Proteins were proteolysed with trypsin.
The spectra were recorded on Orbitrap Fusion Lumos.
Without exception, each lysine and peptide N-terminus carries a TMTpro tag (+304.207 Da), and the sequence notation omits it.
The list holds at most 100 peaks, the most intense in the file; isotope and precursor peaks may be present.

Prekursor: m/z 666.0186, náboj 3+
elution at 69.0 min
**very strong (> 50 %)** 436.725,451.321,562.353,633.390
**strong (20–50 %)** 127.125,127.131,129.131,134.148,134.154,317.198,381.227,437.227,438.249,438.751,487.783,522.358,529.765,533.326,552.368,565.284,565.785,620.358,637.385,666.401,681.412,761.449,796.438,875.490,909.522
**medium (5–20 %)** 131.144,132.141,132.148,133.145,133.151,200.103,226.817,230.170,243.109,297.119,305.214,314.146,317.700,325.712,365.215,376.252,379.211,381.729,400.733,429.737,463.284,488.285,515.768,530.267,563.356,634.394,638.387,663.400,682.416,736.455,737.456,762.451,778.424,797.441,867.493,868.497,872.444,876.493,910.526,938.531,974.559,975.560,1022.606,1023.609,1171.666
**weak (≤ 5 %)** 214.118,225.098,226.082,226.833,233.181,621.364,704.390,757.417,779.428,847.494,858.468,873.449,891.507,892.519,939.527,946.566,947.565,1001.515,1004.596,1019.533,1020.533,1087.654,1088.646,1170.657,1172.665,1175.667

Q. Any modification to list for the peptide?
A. Negative.

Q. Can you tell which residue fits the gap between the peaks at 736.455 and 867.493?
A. Between the peaks lies a gap of 131.038, matching methionine (M), for which the residue mass is 131.040.

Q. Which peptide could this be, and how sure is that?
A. LDSHDWAMVDAK
Estimated probability: 99%

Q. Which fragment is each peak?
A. 127.125 -> tag reporter; 127.131 -> tag reporter; 129.131 -> tag reporter; 131.144 -> tag reporter; 132.141 -> tag reporter; 132.148 -> tag reporter; 133.145 -> tag reporter; 133.151 -> tag reporter; 134.148 -> tag reporter; 134.154 -> tag reporter; 305.214 -> intact tag; 379.211 -> b4^2; 436.725 -> b5^2; 437.227 -> b5^2 iso1; 451.321 -> y1; 522.358 -> y2; 529.765 -> b6^2; 530.267 -> b6^2 iso1; 533.326 -> b2; 565.284 -> b7^2; 565.785 -> b7^2 iso1; 620.358 -> b3; 621.364 -> b3 iso1; 637.385 -> y3; 638.387 -> y3 iso1; 736.455 -> y4; 737.456 -> y4 iso1; 757.417 -> b4; 867.493 -> y5; 868.497 -> y5 iso1; 872.444 -> b5; 873.449 -> b5 iso1; 938.531 -> y6; 939.527 -> y6 iso1

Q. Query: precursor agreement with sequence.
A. Theoretical m/z = 666.0200, thus error = -2.1 ppm.

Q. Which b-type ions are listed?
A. b2, b3, b4, b5, b6 and b7.

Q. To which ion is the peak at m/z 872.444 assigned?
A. The ion b5 gives the peak at m/z 872.444; it corresponds to the first 5 residues (LDSHD), charge 1+.

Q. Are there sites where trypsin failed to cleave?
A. Missed cleavages: none.